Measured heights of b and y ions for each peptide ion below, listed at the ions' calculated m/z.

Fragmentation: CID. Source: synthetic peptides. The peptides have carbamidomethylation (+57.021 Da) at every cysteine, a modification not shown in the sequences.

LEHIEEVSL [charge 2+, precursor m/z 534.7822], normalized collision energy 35
mz[219.1339] = 49 <y2>
mz[243.1339] = 2 <b2>
mz[318.2024] = 5 <y3>
mz[380.1928] = 2 <b3>
mz[425.7189] = 6 <b7²⁺>
mz[447.2449] = 6 <y4>
mz[469.2349] = 45 <b8²⁺>
mz[478.2402] = 2 <y8²⁺>
mz[493.2769] = 6 <b4>
mz[576.2875] = 2 <y5>
mz[622.3195] = 8 <b5>
mz[689.3716] = 1 <y6>
mz[751.3621] = 13 <b6>
mz[850.4305] = 100 <b7>
mz[937.4625] = 34 <b8>
mz[955.4731] = 2 <y8>

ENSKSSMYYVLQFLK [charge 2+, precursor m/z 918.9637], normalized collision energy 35
mz[260.1969] = 1 <y2>
mz[382.6658] = 1 <b7²⁺>
mz[407.2653] = 22 <y3>
mz[459.2198] = 12 <b4>
mz[535.3239] = 29 <y4>
mz[537.3051] = 1 <y8²⁺>
mz[545.7291] = 1 <b9²⁺>
mz[546.2518] = 5 <b5>
mz[602.8254] = 1 <y9²⁺>
mz[633.2839] = 3 <b6>
mz[648.4079] = 55 <y5>
mz[715.8347] = 2 <b12²⁺>
mz[747.4763] = 44 <y6>
mz[753.9049] = 4 <y12²⁺>
mz[764.3243] = 8 <b7>
mz[789.3689] = 5 <b13²⁺>
mz[797.4209] = 3 <y13²⁺>
mz[845.9109] = 4 <b14²⁺>
mz[854.4424] = 9 <y14²⁺>
mz[910.5397] = 100 <y7>
mz[927.3876] = 2 <b8>
mz[1073.6030] = 56 <y8>
mz[1090.4509] = 19 <b9>
mz[1189.5194] = 13 <b10>
mz[1204.6434] = 28 <y9>
mz[1291.6755] = 42 <y10>
mz[1302.6035] = 10 <b11>
mz[1378.7075] = 45 <y11>
mz[1430.6620] = 8 <b12>
mz[1577.7305] = 4 <b13>
mz[1690.8146] = 3 <b14>

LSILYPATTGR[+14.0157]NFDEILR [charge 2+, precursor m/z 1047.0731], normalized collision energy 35
mz[314.2074] = 1 <b3>
mz[401.2871] = 10 <y3>
mz[427.2915] = 3 <b4>
mz[530.3297] = 62 <y4>
mz[567.3067] = 1 <y9²⁺>
mz[590.3548] = 1 <b5>
mz[594.3428] = 1 <b11²⁺>
mz[617.8306] = 2 <y10²⁺>
mz[645.3566] = 4 <y5>
mz[668.3544] = 1 <y11²⁺>
mz[752.3994] = 9 <y13²⁺>
mz[758.4447] = 1 <b7>
mz[792.4250] = 4 <y6>
mz[833.9310] = 5 <y14²⁺>
mz[846.9332] = 1 <b15²⁺>
mz[890.4730] = 4 <y15²⁺>
mz[906.4680] = 33 <y7>
mz[947.0151] = 4 <y16²⁺>
mz[960.0173] = 1 <b17²⁺>
mz[990.5311] = 3 <y17²⁺>
mz[1017.5615] = 2 <b10>
mz[1133.6062] = 1 <y9>
mz[1187.6783] = 28 <b11>
mz[1234.6538] = 1 <y10>
mz[1301.7212] = 2 <b12>
mz[1406.7386] = 1 <y12>
mz[1448.7897] = 4 <b13>
mz[1503.7914] = 5 <y13>
mz[1563.8165] = 100 <b14>
mz[1692.8591] = 10 <b15>
mz[1805.9432] = 3 <b16>
mz[1919.0273] = 13 <b17>

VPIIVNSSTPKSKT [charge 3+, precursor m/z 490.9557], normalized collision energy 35
mz[197.1284] = 12 <b2>
mz[280.6738] = 4 <y5²⁺>
mz[310.2125] = 8 <b3>
mz[418.2296] = 4 <y8²⁺>
mz[423.2966] = 8 <b4>
mz[475.2511] = 15 <y9²⁺>
mz[522.3650] = 4 <b5>
mz[524.7853] = 38 <y10²⁺>
mz[560.3402] = 15 <y5>
mz[581.3273] = 100 <y11²⁺>
mz[637.8694] = 77 <y12²⁺>
mz[676.4008] = 19 <b13²⁺>
mz[686.3958] = 62 <y13²⁺>